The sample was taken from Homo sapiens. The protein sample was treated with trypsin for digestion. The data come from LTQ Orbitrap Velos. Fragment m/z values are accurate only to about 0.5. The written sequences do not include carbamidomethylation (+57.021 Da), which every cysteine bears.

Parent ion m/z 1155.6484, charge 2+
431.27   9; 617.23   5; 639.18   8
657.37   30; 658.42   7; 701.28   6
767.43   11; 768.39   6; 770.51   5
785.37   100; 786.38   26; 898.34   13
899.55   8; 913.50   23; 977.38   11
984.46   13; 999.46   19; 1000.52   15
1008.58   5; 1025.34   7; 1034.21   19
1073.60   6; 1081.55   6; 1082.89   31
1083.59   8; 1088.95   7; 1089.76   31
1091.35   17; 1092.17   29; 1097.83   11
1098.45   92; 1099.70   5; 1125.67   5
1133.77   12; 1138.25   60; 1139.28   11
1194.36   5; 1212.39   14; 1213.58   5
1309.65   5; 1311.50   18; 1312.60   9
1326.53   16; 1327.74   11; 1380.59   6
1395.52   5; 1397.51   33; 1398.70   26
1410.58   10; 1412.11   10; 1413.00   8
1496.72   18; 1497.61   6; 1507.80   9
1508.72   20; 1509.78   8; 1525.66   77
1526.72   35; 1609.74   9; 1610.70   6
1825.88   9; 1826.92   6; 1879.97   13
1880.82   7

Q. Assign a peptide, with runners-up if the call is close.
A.
1) DKLKSELVANNVTLPAGEQRK	confident

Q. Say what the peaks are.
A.
  431.27 y3
  617.23 y5
  701.28 b6
  785.37 y7
  898.34 y8
  913.50 b8 or y17(2+)
  977.38 y18(2+)
  984.46 b9
  999.46 y9
  1000.52 y9 isotope
  1034.21 y19(2+)
  1082.89 b20(2+)
  1088.95 y20-H2O(2+)
  1097.83 y20(2+)
  1098.45 y10
  1212.39 y11 or b11
  1309.65 y12-NH3
  1311.50 b12
  1312.60 b12 isotope
  1326.53 y12
  1380.59 y13-NH3
  1395.52 b13-NH3
  1397.51 y13
  1398.70 y13 isotope
  1496.72 y14
  1497.61 y14 isotope
  1507.80 b14-H2O
  1508.72 b14-NH3
  1509.78 b14-NH3 isotope
  1525.66 b14
  1526.72 b14 isotope
  1609.74 y15
  1610.70 y15 isotope
  1825.88 y17
  1826.92 y17 isotope
  1879.97 b18
  1880.82 b18 isotope

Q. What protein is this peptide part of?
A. Lamina-associated polypeptide 2, isoform alpha (TMPO, P42166), residues 14 to 34.

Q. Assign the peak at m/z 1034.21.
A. The peak at m/z 1034.21 is y19(2+): the last 19 residues (LKSELVANNVTLPAGEQRK), charge 2+.

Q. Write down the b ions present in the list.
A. b6, b9, b12, b14, b18 and b20.

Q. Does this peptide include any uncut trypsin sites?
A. Missed after K2, K4 and R20; count 3.